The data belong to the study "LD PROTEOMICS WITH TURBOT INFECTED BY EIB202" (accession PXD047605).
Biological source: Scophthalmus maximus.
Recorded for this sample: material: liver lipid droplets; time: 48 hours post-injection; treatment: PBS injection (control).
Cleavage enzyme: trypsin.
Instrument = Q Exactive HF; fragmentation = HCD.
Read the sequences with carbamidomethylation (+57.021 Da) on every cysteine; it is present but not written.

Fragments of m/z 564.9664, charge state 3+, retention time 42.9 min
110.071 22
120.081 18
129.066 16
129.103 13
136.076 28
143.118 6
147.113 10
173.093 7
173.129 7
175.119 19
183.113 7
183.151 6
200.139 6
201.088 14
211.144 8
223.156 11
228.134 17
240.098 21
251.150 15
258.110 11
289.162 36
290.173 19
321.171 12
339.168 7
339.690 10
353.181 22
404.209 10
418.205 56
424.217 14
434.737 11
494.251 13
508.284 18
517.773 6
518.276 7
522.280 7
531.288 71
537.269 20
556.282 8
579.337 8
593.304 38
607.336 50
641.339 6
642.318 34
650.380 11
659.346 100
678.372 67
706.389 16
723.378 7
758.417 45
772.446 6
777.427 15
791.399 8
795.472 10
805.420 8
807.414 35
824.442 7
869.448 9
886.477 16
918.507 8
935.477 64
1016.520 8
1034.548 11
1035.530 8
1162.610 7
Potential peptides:
1. HIGWLAEQVQLEGGR, probability 99%
Share of listed intensity explained: 69%
Cleavages seen: 11 of 14
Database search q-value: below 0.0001
From protein: PH domain-containing protein (F2P81_006709, A0A6A4TD49)
Measured neutral mass: 1691.877 Da
Stretches of unproven order: H1-I2, G3-W4
Identified fragments: 110.071 [imm. H]; 173.093 [internal AE-CO]; 175.119 [y1]; 200.139 [internal QV-CO]; 201.088 [internal AE]; 223.156 [a2]; 228.134 [internal QV]; 240.098 [internal EQ-H2O]; 251.150 [b2]; 258.110 [internal EQ]; 289.162 [y3]; 321.171 [y6-H2O 2+]; 339.690 [b6 2+]; 404.209 [b7 2+]; 418.205 [y4]; 434.737 [y8-H2O 2+]; 494.251 [b4]; 517.773 [b9 2+]; 518.276 [b9 2+ iso1]; 531.288 [y5]; 579.337 [a5]; 607.336 [b5]; 641.339 [y6-H2O]; 642.318 [y6-NH3]; 650.380 [a6]; 659.346 [y6]; 678.372 [b6]; 758.417 [y7]; 807.414 [b7]; 869.448 [y8-NH3]; 886.477 [y8]; 935.477 [b8]; 1034.548 [b9]; 1162.610 [b10]